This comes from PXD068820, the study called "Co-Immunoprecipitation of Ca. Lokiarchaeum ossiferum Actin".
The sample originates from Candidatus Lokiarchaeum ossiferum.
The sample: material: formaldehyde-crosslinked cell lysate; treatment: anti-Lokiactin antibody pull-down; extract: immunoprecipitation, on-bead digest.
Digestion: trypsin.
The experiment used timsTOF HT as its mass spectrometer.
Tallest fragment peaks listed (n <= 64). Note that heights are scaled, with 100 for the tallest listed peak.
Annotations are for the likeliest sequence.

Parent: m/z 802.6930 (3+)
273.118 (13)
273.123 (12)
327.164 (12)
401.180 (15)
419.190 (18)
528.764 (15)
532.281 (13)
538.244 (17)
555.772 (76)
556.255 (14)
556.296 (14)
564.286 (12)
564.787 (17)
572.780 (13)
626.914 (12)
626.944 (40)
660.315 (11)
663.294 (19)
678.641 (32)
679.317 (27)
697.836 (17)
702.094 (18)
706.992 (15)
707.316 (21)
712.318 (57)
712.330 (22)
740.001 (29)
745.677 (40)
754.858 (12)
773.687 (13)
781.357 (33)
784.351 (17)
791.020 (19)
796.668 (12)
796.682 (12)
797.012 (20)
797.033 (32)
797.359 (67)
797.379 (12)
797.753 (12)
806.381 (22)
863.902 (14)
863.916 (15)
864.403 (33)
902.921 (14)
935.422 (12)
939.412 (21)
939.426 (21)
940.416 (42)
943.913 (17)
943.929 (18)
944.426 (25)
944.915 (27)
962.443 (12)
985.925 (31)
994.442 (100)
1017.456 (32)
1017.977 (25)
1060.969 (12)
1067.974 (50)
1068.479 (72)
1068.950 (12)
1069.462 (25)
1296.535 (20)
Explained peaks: no ion series assigned
Candidates: no reliable match
Neutral mass: 2405.057 Da